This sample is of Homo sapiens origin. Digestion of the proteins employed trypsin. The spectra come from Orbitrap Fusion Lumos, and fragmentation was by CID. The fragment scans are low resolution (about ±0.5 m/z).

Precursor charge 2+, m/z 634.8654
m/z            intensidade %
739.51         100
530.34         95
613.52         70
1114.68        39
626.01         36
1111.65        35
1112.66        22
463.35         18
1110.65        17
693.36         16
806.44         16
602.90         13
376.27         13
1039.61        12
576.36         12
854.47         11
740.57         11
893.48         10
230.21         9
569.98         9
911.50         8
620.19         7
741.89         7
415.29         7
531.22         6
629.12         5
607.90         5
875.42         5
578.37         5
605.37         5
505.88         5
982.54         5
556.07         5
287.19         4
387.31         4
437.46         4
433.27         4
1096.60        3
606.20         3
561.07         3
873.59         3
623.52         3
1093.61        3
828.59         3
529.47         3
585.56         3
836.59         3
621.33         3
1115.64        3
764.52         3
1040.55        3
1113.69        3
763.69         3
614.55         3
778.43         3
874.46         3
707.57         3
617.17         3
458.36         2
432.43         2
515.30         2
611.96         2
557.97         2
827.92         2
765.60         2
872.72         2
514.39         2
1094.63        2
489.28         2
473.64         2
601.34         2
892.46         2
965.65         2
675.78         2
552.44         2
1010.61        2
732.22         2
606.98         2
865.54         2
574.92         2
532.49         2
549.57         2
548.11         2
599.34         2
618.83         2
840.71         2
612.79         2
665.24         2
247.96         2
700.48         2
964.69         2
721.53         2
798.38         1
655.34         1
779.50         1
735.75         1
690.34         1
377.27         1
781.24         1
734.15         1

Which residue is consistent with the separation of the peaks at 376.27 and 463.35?
They sit 87.08 apart, and that matches serine (S) (residue mass 87.03).

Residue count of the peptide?
Number of residues: 7.

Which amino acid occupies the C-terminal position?
Lysine (K)

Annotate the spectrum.
287.19 b1
376.27 y1
377.27 y1 13C
387.31 a2
415.29 b2
463.35 y2
530.34 b3
531.22 b3 13C
576.36 y3
626.01 precursor-H2O 2+
693.36 b4
739.51 y4
740.57 y4 13C
778.43 a5
806.44 b5
854.47 y5
875.42 b6-H2O
893.48 b6
982.54 y6

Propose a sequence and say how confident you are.
(tmt)-GQDYLSK(tmt) [near certain, 99%]

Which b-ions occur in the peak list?
b1, b2, b3, b4, b5 and b6.

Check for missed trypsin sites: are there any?
None present.